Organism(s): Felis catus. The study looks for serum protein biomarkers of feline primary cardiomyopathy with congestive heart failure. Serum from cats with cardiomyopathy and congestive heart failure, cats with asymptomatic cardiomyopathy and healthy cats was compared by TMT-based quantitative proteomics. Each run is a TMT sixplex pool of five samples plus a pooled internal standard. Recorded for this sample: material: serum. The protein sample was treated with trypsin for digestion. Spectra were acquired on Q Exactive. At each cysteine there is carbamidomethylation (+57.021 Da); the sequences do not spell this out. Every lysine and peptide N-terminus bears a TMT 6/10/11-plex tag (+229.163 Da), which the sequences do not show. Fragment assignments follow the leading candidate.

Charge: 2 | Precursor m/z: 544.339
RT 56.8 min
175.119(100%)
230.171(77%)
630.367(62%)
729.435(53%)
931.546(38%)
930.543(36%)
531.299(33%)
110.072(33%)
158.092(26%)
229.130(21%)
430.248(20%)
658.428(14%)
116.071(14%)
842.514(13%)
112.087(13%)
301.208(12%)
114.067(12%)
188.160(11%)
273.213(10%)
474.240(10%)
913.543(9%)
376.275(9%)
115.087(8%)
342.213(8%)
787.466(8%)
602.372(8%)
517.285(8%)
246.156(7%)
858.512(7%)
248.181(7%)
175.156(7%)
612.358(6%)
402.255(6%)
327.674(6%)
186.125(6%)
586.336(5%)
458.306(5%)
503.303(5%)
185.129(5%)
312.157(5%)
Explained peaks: 175.12 [y1 +R]; 246.16 [y2 +A]; 458.31 [y4 +VI]; 658.43 [y6 +TV]; 787.47 [y7 +E]; 301.21 [b1 +A]; 430.25 [b2 +E]; 531.30 [b3 +T]; 630.37 [b4 +V]; 729.44 [b5 +V]; 842.51 [b6 +I]; 913.54 [b7 +A]; 158.09 [y1-NH3]; 229.13 [y2-NH3]; 342.21 [y3-NH3]; 612.36 [b4-H2O]; 273.21 [a1]; 402.26 [a2]; 503.30 [a3]; 602.37 [a4]; 185.13 [internal IA]; 112.09 [imm(R-NH3)]; 230.17 [intact tag]
Possible sequences:
  AETVVIAR: 99%
PTMs: only the fixed ones; Organism: Felis catus; Neutral mass: 1086.663 Da; Order not fixed by the main ion series: none